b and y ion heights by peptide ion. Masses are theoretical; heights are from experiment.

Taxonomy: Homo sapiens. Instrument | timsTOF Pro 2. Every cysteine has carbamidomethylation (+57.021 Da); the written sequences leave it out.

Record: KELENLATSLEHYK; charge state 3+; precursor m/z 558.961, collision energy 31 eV
371.23|189 "b3"
439.22|275 "y7^2+"
447.24|201 "y3"
500.27|269 "b4"
576.28|231 "y4"
614.31|1000 "b5"
689.36|215 "y5"
709.37|311 "y12^2+"
727.40|287 "b6"
776.39|321 "y6"
798.44|416 "b7"
877.44|295 "y7"
948.48|275 "y8"
986.52|167 "b9"

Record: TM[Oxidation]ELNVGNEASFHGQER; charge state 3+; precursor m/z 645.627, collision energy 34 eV
249.09|929 "b2"
304.16|581 "y2"
378.13|838 "b3"
387.19|620 "y6^2+"
430.70|867 "y7^2+"
432.22|568 "y3"
466.22|597 "y8^2+"
489.24|412 "y4"
491.22|328 "b4"
587.77|685 "y10^2+"
605.26|302 "b5"
616.28|617 "y11^2+"
626.30|474 "y5"
665.81|1000 "y12^2+"
704.33|630 "b6"
722.83|795 "y13^2+"
723.82|328 "b13^2+"
773.37|383 "y6"
779.37|698 "y14^2+"
843.90|312 "y15^2+"
860.40|94 "y7"
931.44|347 "y8"
1060.48|305 "y9"
1231.55|208 "y11"
1330.61|286 "y12"

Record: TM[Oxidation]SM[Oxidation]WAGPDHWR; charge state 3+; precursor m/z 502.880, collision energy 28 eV
336.12|318 "b3"
361.20|352 "y2"
419.70|381 "y7^2+"
483.16|355 "b4"
498.26|390 "y3"
512.74|858 "y8^2+"
613.28|585 "y4"
669.24|579 "b5"
703.29|1000 "y11^2+"
710.34|509 "y5"
767.36|239 "y6"
838.40|189 "y7"
1024.47|390 "y8"
1258.54|236 "y10"

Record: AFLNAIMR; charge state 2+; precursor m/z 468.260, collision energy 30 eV
306.16|288 "y2"
419.24|246 "y3"
446.24|239 "b4"
490.28|302 "y4"
604.32|1000 "y5"
717.41|910 "y6"
864.48|293 "y7"

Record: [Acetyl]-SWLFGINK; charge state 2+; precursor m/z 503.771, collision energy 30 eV
261.16|616 "y2"
374.24|576 "y3"
431.26|729 "y4"
578.33|796 "y5"
691.41|1000 "y6"
877.49|689 "y7"

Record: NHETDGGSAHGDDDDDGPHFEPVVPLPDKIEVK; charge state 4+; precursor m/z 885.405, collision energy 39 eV
252.11|1000 "b2"
503.70|887 "b10^2+"
597.23|790 "b5"
616.40|482 "y5"
667.41|651 "y12^2+"
711.27|502 "b7"
828.48|738 "y7"
869.34|790 "b9"
965.35|749 "b19^2+"
1008.54|631 "y18^2+"
1038.62|523 "y9"
1103.40|477 "b21^2+"
1267.11|461 "y23^2+"

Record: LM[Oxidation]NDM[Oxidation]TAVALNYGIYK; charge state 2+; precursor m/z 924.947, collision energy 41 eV
310.18|729 "y2"
375.17|957 "b3"
480.28|379 "y4"
643.34|350 "y5"
738.28|1000 "b6"
757.39|686 "y6"
870.47|414 "y7"
908.39|821 "b8"
941.51|664 "y8"
1212.66|86 "y11"
1359.70|743 "y12"

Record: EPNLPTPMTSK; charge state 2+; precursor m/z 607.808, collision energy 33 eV
335.19|434 "y3"
454.23|132 "b4"
563.29|312 "y5"
664.33|180 "y6"
761.39|1000 "y7"
874.47|151 "y8"
988.51|165 "y9"

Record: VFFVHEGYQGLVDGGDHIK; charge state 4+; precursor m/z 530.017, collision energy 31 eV
394.21|462 "b3"
397.26|564 "y3"
420.71|835 "y8^2+"
477.26|586 "y9^2+"
512.28|280 "y4"
569.30|405 "y5"
582.78|1000 "b10^2+"
626.33|564 "y6"
741.35|578 "y7"
744.36|502 "y14^2+"
816.40|213 "b7"
840.42|444 "y8"
862.42|276 "y16^2+"
953.51|373 "y9"
979.47|293 "b8"

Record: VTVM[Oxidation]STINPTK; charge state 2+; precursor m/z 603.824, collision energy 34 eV
248.16|647 "y2"
300.19|1000 "b3"
345.21|702 "y3"
447.23|279 "b4"
459.26|552 "y4"
673.39|502 "y6"
748.39|761 "b7"
760.42|786 "y7"
862.43|473 "b8"
907.46|637 "y8"
1006.52|244 "y9"
1060.53|50 "b10"
1107.57|383 "y10"

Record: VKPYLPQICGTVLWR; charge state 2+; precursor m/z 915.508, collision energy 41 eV
228.17|845 "b2"
361.20|833 "y2"
573.35|482 "y4"
601.37|982 "b5"
674.40|565 "y5"
826.48|1000 "b7"
939.57|393 "b8"
1229.65|911 "y10"

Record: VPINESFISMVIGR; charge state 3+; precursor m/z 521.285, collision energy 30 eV
345.22|1000 "y3"
444.29|958 "y4"
553.30|604 "b5"
575.33|542 "y5"
640.33|833 "b6"
662.37|826 "y6"
775.45|896 "y7"
900.48|819 "b8"

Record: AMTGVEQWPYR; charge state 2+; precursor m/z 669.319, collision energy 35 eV
304.13|95 "b3"
338.18|70 "y2"
361.15|187 "b4"
435.24|1000 "y3"
460.22|255 "b5"
589.27|95 "b6"
621.31|565 "y4"
717.32|127 "b7"
749.37|453 "y5"
878.42|766 "y6"
903.40|30 "b8"
977.48|115 "y7"
1000.46|48 "b9"
1034.51|136 "y8"
1135.55|73 "y9"

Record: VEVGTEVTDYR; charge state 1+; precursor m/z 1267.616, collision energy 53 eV
338.18|76 "y2"
486.26|749 "b5"
554.26|906 "y4"
615.30|830 "b6"
714.37|1000 "b7"
782.37|698 "y6"
1039.51|377 "y9"